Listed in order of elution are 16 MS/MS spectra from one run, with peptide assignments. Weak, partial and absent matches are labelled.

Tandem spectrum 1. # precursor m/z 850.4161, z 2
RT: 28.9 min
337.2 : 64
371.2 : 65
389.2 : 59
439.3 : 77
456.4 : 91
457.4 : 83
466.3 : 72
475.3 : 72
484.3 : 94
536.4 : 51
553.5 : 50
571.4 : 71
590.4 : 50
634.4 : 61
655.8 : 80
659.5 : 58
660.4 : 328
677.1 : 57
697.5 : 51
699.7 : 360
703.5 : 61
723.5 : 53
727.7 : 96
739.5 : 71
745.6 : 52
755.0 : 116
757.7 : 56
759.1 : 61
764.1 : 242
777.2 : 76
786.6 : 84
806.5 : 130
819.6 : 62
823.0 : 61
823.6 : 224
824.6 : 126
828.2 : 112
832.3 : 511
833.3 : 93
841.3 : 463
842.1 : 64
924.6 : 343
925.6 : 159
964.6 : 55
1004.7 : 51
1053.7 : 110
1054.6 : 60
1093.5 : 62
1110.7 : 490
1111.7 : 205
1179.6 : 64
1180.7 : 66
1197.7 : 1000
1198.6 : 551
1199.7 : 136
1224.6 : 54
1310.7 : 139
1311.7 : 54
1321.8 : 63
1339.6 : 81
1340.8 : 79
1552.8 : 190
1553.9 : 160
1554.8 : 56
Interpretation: ATESISGETYGKDNVK via the M+1 peak, probability 0.99
Molecular formula: C71H115N19O29 | Bond coverage: 12 of 15 | Species: Bacillus subtilis
Peak identities: 371.2 -> b4-H2O, 389.2 -> b4, 475.3 -> y4, 484.3 -> b5-H2O, 571.4 -> b6-H2O, 590.4 -> y11-H2O^2+, 660.4 -> y6, 699.7 -> y13^2+, 727.7 -> b14^2+, 755.0 -> y14-H2O^2+, 764.1 -> y14^2+, 806.5 -> y7-NH3, 823.6 -> y7, 824.6 -> y7 isotope, 841.3 -> precursor-H2O^2+, 924.6 -> y8, 925.6 -> y8 isotope, 1053.7 -> y9, 1054.6 -> y9 isotope, 1110.7 -> y10, 1111.7 -> y10 isotope, 1179.6 -> y11-H2O, 1180.7 -> y11-NH3, 1197.7 -> y11, 1198.6 -> y11 isotope, 1224.6 -> b12, 1310.7 -> y12, 1321.8 -> b13-H2O, 1552.8 -> b15, 1553.9 -> b15 isotope

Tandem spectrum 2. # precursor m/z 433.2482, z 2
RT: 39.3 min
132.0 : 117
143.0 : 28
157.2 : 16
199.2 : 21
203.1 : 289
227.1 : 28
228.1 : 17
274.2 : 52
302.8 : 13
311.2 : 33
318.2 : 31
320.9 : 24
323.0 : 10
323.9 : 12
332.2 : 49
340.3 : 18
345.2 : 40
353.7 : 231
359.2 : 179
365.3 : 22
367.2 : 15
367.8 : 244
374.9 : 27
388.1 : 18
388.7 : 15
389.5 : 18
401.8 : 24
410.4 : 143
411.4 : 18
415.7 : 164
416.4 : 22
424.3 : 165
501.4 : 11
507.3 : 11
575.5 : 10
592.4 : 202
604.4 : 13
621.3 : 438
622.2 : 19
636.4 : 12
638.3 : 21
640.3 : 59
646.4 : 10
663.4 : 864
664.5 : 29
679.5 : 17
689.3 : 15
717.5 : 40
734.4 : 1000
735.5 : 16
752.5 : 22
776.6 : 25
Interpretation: INHNIAAL, probability 0.99
Molecular formula: C38H64N12O11 | Bond coverage: 6 of 7 | Species: Bacillus subtilis
Peak identities: 132.0 -> y1, 203.1 -> y2, 274.2 -> y3, 365.3 -> b3, 367.8 -> b7^2+, 424.3 -> precursor-H2O^2+, 592.4 -> b5, 621.3 -> y6-NH3, 622.2 -> y6-NH3 isotope, 638.3 -> y6, 663.4 -> b6, 664.5 -> b6 isotope, 717.5 -> b7-NH3, 734.4 -> b7, 752.5 -> y7

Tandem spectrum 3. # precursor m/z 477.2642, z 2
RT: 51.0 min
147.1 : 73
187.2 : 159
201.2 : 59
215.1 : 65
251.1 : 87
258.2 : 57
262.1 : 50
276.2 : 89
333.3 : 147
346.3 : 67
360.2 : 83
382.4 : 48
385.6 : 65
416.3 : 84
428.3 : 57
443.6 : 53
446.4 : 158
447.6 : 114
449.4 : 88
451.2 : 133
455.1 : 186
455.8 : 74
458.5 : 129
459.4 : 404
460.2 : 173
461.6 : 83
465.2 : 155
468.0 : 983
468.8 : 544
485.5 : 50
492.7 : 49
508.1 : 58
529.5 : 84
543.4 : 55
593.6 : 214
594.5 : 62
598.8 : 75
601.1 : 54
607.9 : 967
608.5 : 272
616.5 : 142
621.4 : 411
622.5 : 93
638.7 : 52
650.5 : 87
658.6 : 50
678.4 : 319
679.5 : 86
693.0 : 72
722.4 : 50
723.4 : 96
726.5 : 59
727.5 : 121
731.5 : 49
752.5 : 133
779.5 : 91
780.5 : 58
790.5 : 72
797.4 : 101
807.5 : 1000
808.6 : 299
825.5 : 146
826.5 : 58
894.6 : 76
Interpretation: RFFGLGEK, probability 0.99
Molecular formula: C45H68N12O11 | Bond coverage: 7 of 7 | Species: Bacillus subtilis
Peak identities: 147.1 -> y1, 258.2 -> y2-H2O, 276.2 -> y2 or a2, 333.3 -> y3, 428.3 -> y4-H2O, 446.4 -> y4, 451.2 -> b3, 468.0 -> precursor-H2O^2+, 621.4 -> b5, 622.5 -> b5 isotope, 650.5 -> y6, 678.4 -> b6, 679.5 -> b6 isotope, 779.5 -> y7-H2O or a7, 790.5 -> b7-NH3, 797.4 -> y7, 807.5 -> b7, 808.6 -> b7 isotope

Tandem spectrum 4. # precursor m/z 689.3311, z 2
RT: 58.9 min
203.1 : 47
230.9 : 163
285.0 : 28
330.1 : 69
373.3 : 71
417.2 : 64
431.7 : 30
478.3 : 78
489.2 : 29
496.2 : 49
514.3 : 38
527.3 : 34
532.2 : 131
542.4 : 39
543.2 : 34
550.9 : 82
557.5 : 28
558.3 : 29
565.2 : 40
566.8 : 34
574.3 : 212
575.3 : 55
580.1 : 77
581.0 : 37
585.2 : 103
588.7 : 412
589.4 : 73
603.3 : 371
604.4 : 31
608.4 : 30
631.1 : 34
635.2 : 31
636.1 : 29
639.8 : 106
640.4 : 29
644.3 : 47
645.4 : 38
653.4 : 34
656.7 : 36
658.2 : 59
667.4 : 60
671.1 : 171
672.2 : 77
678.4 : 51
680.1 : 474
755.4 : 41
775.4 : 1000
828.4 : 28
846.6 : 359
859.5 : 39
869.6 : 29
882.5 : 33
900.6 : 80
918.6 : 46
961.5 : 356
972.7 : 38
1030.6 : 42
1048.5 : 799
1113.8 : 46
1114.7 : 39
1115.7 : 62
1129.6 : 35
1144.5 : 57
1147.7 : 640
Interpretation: VMVSDAPSLDESK, probability 0.99
Molecular formula: C57H96N14O23S | Bond coverage: 9 of 12 | Species: Bacillus subtilis
Peak identities: 203.1 -> a2, 230.9 -> b2, 330.1 -> b3, 417.2 -> b4, 478.3 -> y4, 514.3 -> b5-H2O, 532.2 -> b5, 574.3 -> y11^2+ or y5-NH3, 585.2 -> b6-H2O, 603.3 -> b6, 604.4 -> b6 isotope, 639.8 -> y12^2+, 678.4 -> y6, 680.1 -> precursor-H2O^2+, 775.4 -> y7, 828.4 -> y8-H2O, 846.6 -> y8, 882.5 -> b9-H2O, 900.6 -> b9, 961.5 -> y9, 1030.6 -> y10-H2O, 1048.5 -> y10, 1129.6 -> y11-H2O, 1144.5 -> b11, 1147.7 -> y11

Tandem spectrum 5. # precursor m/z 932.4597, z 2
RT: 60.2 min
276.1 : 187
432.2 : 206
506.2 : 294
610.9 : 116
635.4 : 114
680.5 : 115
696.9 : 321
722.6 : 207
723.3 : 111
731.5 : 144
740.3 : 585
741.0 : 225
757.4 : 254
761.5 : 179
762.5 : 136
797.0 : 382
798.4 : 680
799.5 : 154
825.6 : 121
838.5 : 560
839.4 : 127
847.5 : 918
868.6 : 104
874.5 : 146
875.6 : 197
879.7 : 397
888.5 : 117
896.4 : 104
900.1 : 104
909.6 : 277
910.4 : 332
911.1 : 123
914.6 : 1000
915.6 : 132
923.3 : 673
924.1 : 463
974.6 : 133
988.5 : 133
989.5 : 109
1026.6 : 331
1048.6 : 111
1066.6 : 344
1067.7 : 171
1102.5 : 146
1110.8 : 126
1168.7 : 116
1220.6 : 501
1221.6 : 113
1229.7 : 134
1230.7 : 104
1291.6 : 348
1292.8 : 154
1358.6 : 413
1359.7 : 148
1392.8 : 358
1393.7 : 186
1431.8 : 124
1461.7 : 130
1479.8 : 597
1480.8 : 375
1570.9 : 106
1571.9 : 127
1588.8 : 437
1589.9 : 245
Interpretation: GITISTAH[Carbamidomethyl]VEYETETR, probability 0.75
Peak identities: 276.1 -> y2, 506.2 -> y4, 610.9 -> y9^2+, 635.4 -> y5, 696.9 -> y11^2+, 740.3 -> y12^2+, 797.0 -> y13^2+, 798.4 -> y6, 799.5 -> y6 isotope, 838.5 -> b8, 839.4 -> b8 isotope, 847.5 -> y14^2+, 910.4 -> y7-NH3, 923.3 -> precursor-H2O^2+, 1026.6 -> y8, 1048.6 -> b10-H2O, 1066.6 -> b10, 1067.7 -> b10 isotope, 1220.6 -> y9, 1221.6 -> y9 isotope, 1229.7 -> b11, 1230.7 -> b11 isotope, 1291.6 -> y10, 1292.8 -> y10 isotope, 1358.6 -> b12, 1359.7 -> b12 isotope, 1392.8 -> y11, 1393.7 -> y11 isotope, 1431.8 -> a13, 1461.7 -> y12-H2O, 1479.8 -> y12, 1480.8 -> y12 isotope, 1588.8 -> b14, 1589.9 -> b14 isotope

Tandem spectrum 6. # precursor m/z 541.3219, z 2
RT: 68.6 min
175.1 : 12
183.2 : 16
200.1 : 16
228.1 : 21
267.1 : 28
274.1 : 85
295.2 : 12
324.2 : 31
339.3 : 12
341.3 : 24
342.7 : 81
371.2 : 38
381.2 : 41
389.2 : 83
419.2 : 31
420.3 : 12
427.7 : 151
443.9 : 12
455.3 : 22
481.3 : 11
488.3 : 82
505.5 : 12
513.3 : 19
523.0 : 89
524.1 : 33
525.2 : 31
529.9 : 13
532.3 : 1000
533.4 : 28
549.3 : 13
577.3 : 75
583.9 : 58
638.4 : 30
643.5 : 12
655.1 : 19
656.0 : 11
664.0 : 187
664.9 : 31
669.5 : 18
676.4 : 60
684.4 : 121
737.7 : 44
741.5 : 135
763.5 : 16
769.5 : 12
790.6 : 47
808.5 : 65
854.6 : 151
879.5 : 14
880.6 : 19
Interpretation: QVLGPVVDVR, probability 0.99
Molecular formula: C48H84N14O14 | Bond coverage: 6 of 9 | Species: Bacillus subtilis
Peak identities: 228.1 -> b2, 274.1 -> y2, 324.2 -> b3-NH3, 341.3 -> b3, 342.7 -> y6^2+, 381.2 -> b4-NH3, 389.2 -> y3, 427.7 -> y8^2+, 488.3 -> y4, 532.3 -> precursor-H2O^2+, 577.3 -> b6-NH3, 676.4 -> b7-NH3, 684.4 -> y6, 741.5 -> y7, 808.5 -> b8, 854.6 -> y8

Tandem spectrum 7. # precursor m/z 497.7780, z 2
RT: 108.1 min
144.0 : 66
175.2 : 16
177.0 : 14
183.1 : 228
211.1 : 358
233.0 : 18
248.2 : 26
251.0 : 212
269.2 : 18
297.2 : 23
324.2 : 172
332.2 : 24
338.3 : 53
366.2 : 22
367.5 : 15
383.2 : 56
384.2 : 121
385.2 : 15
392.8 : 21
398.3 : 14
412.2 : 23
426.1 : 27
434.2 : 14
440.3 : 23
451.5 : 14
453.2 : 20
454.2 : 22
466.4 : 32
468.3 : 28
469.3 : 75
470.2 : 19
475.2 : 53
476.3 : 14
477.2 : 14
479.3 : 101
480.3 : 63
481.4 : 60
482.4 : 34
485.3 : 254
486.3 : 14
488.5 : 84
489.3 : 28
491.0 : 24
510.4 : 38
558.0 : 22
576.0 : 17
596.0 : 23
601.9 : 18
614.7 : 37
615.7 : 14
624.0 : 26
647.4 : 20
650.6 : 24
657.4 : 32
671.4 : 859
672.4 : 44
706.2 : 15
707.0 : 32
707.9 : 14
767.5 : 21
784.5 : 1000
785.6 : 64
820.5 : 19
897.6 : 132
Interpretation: PLIWFYR, probability 0.90 / PIIWFYR, probability 0.10
Molecular formula: C52H71N11O9 | Bond coverage: 6 of 6
Peak identities, taking the likeliest candidate: 183.1 -> a2, 211.1 -> b2, 324.2 -> b3, 338.3 -> y2, 392.8 -> y5^2+, 468.3 -> y3-NH3, 485.3 -> y3, 486.3 -> y3 isotope, 510.4 -> b4, 657.4 -> b5, 671.4 -> y4, 672.4 -> y4 isotope, 767.5 -> y5-NH3, 784.5 -> y5, 785.6 -> y5 isotope, 820.5 -> b6, 897.6 -> y6

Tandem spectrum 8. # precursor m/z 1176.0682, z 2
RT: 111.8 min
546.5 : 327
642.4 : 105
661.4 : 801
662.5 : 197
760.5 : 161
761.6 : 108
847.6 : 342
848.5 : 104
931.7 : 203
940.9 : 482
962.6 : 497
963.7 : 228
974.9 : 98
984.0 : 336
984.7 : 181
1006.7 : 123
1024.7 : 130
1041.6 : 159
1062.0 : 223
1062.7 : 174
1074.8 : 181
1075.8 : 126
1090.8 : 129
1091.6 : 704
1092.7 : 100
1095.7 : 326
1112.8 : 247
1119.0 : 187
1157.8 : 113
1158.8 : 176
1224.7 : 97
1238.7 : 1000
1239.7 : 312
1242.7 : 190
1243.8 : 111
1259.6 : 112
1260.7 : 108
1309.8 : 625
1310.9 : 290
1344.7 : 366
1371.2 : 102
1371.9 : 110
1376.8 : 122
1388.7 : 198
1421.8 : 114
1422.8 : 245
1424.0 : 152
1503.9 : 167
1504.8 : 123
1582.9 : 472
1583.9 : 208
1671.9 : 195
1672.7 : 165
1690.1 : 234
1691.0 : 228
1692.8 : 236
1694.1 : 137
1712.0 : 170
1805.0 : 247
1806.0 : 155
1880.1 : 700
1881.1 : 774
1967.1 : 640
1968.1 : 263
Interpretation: NLGVSPAEC[Carbamidomethyl]LAFEDSVN[Deamidated]GSIAAK via the M+1 peak, probability 0.75
Peak identities: 546.5 -> y6, 661.4 -> y7, 662.5 -> y7 isotope, 760.5 -> y8, 847.6 -> y9, 848.5 -> y9 isotope, 940.9 -> y18^2+, 962.6 -> y10, 963.7 -> y10 isotope, 984.0 -> y19^2+, 1024.7 -> b10-NH3, 1041.6 -> b10, 1091.6 -> y11, 1092.7 -> y11 isotope, 1095.7 -> b11-NH3, 1112.8 -> b11, 1119.0 -> y22^2+, 1238.7 -> y12, 1239.7 -> y12 isotope, 1242.7 -> b12-NH3, 1243.8 -> b12-NH3 isotope, 1259.6 -> b12, 1260.7 -> b12 isotope, 1309.8 -> y13, 1310.9 -> y13 isotope, 1371.9 -> b13-NH3, 1388.7 -> b13, 1422.8 -> y14, 1424.0 -> y14 isotope, 1503.9 -> b14, 1504.8 -> b14 isotope, 1582.9 -> y15, 1583.9 -> y15 isotope, 1671.9 -> b16-H2O, 1690.1 -> b16, 1691.0 -> b16 isotope, 1712.0 -> y16, 1805.0 -> b17, 1806.0 -> b17 isotope, 1880.1 -> y18, 1881.1 -> y18 isotope, 1967.1 -> y19, 1968.1 -> y19 isotope

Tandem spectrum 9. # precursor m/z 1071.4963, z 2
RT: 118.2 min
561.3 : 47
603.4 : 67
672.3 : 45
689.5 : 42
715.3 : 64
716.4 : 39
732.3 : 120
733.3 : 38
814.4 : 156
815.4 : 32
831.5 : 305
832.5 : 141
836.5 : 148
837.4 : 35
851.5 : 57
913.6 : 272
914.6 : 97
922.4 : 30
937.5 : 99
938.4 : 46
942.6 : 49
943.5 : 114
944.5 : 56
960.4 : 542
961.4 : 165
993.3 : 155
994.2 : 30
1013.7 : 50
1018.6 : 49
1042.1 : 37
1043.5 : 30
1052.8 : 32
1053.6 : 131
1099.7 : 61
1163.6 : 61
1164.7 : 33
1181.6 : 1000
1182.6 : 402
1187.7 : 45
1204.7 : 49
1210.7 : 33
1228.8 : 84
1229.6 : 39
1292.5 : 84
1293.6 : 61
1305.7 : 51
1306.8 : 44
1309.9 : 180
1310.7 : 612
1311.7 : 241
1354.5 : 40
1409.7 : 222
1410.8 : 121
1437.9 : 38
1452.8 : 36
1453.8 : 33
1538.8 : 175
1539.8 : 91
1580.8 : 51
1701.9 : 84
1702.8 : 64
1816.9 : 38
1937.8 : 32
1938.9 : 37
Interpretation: DPLNYEVEPFTFQNQDGK via the M+1 peak, probability 0.99
Molecular formula: C96H137N23O33 | Bond coverage: 11 of 17 | Species: Bacillus subtilis
Peak identities: 561.3 -> y5, 603.4 -> b5, 672.3 -> y6-NH3, 689.5 -> y6, 715.3 -> b6-NH3, 732.3 -> b6, 733.3 -> b6 isotope, 814.4 -> b7-NH3, 815.4 -> b7-NH3 isotope, 831.5 -> b7, 832.5 -> b7 isotope, 836.5 -> y7, 837.4 -> y7 isotope, 851.5 -> y14^2+, 937.5 -> y8, 938.4 -> y8 isotope, 942.6 -> b8-H2O, 943.5 -> b8-NH3, 944.5 -> b8-NH3 isotope, 960.4 -> b8, 961.4 -> b8 isotope, 1013.7 -> y17^2+, 1163.6 -> y10-H2O, 1164.7 -> y10-H2O isotope, 1181.6 -> y10, 1182.6 -> y10 isotope, 1187.7 -> b10-NH3, 1204.7 -> b10, 1305.7 -> b11, 1306.8 -> b11 isotope, 1310.7 -> y11, 1311.7 -> y11 isotope, 1409.7 -> y12, 1410.8 -> y12 isotope, 1452.8 -> b12, 1453.8 -> b12 isotope, 1538.8 -> y13, 1539.8 -> y13 isotope, 1580.8 -> b13, 1701.9 -> y14, 1702.8 -> y14 isotope, 1937.8 -> b16, 1938.9 -> b16 isotope

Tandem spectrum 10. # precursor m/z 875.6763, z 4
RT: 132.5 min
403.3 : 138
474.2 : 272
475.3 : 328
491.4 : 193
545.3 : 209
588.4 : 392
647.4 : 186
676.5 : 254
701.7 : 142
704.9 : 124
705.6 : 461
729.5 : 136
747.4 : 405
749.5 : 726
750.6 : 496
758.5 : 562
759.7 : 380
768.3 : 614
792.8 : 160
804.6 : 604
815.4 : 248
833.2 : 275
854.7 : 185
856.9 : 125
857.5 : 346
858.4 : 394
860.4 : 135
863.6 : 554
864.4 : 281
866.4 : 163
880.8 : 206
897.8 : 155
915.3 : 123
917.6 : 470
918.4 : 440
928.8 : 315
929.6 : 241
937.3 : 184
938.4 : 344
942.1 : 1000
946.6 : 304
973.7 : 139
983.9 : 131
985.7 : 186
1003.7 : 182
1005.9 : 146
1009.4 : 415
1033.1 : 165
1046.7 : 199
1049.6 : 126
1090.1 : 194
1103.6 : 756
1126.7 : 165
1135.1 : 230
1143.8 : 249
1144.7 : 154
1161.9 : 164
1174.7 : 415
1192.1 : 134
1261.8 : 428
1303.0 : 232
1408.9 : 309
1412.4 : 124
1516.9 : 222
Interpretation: IVSALTSGEGADLVC[Carbamidomethyl]EMSGHPSAIAQGLAMAANGGR via the M+1 peak, probability 0.90
Molecular formula: C144H240N44O51S3 | Bond coverage: 9 of 35 | Species: Bacillus subtilis
Peak identities: 403.3 -> y4, 474.2 -> y5, 545.3 -> y6, 676.5 -> y7, 747.4 -> y8, 858.4 -> b9, 860.4 -> y9, 917.6 -> y10, 1126.7 -> b23-H2O^2+, 1192.1 -> b24^2+, 1412.4 -> b29^2+

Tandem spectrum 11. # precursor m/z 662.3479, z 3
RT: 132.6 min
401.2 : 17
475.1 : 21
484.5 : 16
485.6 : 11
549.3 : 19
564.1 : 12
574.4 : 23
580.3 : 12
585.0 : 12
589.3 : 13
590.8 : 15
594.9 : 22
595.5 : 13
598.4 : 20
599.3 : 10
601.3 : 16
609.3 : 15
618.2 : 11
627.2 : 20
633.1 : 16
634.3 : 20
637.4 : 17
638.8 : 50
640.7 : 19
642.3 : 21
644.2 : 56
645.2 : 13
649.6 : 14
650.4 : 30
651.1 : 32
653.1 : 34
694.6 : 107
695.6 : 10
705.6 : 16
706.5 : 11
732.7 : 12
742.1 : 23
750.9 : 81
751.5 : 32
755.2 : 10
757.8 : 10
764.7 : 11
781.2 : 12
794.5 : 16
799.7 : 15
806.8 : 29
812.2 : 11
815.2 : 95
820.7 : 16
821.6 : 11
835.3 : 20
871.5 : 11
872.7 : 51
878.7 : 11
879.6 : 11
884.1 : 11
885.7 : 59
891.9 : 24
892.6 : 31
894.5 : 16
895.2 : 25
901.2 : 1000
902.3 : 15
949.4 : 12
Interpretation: AIGDQLTC[Carbamidomethyl]IFVDH[Carbamidomethyl]GLLR, probability 0.40 / AIGDQLTC[Carbamidomethyl]IFVD[Carbamidomethyl]HGLLR, probability 0.35
Peak identities, taking the likeliest candidate: 634.3 -> y5-H2O, 694.6 -> y11^2+, 750.9 -> y12^2+, 815.2 -> y13^2+, 872.7 -> y14^2+, 901.2 -> y15^2+

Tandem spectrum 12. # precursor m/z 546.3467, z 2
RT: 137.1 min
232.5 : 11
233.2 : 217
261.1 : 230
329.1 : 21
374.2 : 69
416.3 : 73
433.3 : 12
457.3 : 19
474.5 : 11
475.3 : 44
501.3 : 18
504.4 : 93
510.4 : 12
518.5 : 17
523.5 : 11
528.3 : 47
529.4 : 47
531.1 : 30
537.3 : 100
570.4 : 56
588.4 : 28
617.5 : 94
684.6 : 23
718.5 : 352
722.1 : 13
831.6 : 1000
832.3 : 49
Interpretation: FIITIPIFK, probability 0.99
Molecular formula: C57H90N10O11 | Bond coverage: 4 of 8 | Species: Bacillus subtilis
Peak identities: 233.2 -> a2, 261.1 -> b2, 374.2 -> b3, 416.3 -> y7^2+, 457.3 -> b4-H2O, 475.3 -> b4, 504.4 -> y4, 537.3 -> precursor-H2O^2+, 570.4 -> b5-H2O, 588.4 -> b5, 617.5 -> y5, 718.5 -> y6, 831.6 -> y7

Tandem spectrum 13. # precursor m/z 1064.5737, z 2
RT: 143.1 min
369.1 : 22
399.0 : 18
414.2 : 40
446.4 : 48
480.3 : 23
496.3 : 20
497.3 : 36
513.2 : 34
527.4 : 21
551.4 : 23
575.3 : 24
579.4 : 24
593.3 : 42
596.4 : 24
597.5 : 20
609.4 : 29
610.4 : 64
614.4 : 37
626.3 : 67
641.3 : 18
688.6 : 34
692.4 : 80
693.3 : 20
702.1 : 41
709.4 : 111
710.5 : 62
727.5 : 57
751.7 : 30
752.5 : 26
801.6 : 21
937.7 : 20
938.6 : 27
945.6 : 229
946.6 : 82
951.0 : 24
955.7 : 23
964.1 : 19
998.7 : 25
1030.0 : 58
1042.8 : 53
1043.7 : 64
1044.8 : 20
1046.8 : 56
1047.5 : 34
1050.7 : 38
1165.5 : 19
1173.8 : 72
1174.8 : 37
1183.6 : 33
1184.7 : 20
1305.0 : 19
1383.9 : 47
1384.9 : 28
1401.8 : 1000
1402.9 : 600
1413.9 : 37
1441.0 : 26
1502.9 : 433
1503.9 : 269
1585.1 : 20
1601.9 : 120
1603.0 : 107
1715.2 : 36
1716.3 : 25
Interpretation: INGEIVTPMLN[Deamidated]GSILEGITR, probability 0.99
Molecular formula: C92H158N24O31S | Bond coverage: 10 of 19 | Species: Bacillus subtilis
Peak identities: 414.2 -> b4, 446.4 -> y4, 527.4 -> b5, 575.3 -> y5, 609.4 -> b6-NH3, 626.3 -> b6, 709.4 -> b7-H2O, 727.5 -> b7, 801.6 -> y7, 938.6 -> b9-NH3, 945.6 -> y9, 946.6 -> y9 isotope, 955.7 -> b9, 1042.8 -> y10-H2O, 1043.7 -> y10-NH3, 1044.8 -> y10-NH3 isotope, 1050.7 -> b10-H2O, 1173.8 -> y11, 1174.8 -> y11 isotope, 1183.6 -> b11, 1184.7 -> b11 isotope, 1383.9 -> y13-H2O, 1384.9 -> y13-H2O isotope, 1401.8 -> y13, 1402.9 -> y13 isotope, 1441.0 -> b14, 1502.9 -> y14, 1503.9 -> y14 isotope, 1601.9 -> y15, 1603.0 -> y15 isotope

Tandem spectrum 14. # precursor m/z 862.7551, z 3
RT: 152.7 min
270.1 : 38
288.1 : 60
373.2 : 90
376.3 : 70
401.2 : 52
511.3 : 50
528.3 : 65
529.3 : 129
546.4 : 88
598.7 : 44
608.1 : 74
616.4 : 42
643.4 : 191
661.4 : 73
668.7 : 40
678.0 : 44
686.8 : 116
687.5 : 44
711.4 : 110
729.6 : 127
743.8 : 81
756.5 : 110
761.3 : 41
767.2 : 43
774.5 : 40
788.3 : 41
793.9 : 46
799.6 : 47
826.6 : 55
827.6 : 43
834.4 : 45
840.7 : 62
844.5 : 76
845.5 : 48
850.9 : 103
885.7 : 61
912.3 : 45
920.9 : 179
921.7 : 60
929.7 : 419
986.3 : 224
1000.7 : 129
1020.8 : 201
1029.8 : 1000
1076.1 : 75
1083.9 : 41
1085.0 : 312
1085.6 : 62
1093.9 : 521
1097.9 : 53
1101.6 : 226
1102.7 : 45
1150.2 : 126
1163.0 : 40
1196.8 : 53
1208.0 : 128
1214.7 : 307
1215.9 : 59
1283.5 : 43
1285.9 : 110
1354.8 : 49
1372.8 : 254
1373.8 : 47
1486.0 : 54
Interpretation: unassigned

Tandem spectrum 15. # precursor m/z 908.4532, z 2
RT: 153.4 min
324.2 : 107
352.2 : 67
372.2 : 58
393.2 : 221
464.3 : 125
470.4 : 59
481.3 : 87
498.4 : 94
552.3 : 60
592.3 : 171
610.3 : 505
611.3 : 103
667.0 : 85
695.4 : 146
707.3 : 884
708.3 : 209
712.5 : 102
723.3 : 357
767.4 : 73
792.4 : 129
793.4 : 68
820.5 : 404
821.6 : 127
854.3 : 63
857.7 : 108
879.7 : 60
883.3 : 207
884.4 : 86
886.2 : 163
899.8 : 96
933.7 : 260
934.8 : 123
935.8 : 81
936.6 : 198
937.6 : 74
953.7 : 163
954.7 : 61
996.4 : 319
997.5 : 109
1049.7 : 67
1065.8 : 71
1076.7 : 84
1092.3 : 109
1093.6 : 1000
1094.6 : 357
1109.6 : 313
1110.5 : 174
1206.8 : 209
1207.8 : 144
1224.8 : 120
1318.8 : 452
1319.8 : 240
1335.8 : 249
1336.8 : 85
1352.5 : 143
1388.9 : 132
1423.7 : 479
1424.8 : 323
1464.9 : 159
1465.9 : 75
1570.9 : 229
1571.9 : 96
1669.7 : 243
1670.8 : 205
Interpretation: [Carbamidomethyl]-FFEEIC[Carbamidomethyl]LLDQAFVK, probability 0.75
Peak identities: 324.2 -> a2, 352.2 -> b2, 393.2 -> y3, 464.3 -> y4, 481.3 -> b3, 592.3 -> b4-H2O or y5, 610.3 -> b4, 611.3 -> b4 isotope, 695.4 -> a5, 707.3 -> y6, 708.3 -> y6 isotope, 723.3 -> b5, 820.5 -> y7, 821.6 -> y7 isotope, 883.3 -> b6, 884.4 -> b6 isotope, 899.8 -> precursor-H2O^2+, 933.7 -> y8, 934.8 -> y8 isotope, 996.4 -> b7, 997.5 -> b7 isotope, 1076.7 -> y9-NH3, 1093.6 -> y9, 1094.6 -> y9 isotope, 1109.6 -> b8, 1110.5 -> b8 isotope, 1206.8 -> y10, 1207.8 -> y10 isotope, 1224.8 -> b9, 1335.8 -> y11, 1336.8 -> y11 isotope, 1352.5 -> b10, 1423.7 -> b11, 1424.8 -> b11 isotope, 1464.9 -> y12, 1465.9 -> y12 isotope, 1570.9 -> b12, 1571.9 -> b12 isotope, 1669.7 -> b13, 1670.8 -> b13 isotope

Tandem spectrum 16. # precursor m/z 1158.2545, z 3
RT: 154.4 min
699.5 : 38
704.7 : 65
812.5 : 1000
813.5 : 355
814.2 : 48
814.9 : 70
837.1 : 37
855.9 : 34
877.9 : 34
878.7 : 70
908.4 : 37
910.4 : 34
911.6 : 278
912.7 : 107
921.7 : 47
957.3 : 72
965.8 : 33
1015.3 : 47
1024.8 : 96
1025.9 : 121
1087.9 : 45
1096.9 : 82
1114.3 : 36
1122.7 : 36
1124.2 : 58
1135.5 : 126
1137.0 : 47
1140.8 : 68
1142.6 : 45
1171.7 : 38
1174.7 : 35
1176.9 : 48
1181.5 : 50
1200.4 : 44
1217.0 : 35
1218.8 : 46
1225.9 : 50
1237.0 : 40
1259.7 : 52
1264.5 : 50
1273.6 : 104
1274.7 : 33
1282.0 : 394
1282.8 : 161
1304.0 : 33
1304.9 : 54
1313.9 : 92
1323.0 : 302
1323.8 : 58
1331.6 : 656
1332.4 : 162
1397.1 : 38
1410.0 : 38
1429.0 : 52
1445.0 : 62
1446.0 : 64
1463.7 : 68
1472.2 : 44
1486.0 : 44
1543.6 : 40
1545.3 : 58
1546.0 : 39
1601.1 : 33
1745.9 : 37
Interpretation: none found

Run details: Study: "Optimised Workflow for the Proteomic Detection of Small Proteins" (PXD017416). The biological material was derived from Bacillus subtilis subsp. subtilis str. 168. Sample details: strain: 168 trp+; material: cells; extract: trypsin digest; method: LTQ Orbitrap Elite, CID. Cleavage enzyme: trypsin. The spectra were recorded with CID fragmentation. MS2 resolution: low (0.5 m/z tolerance).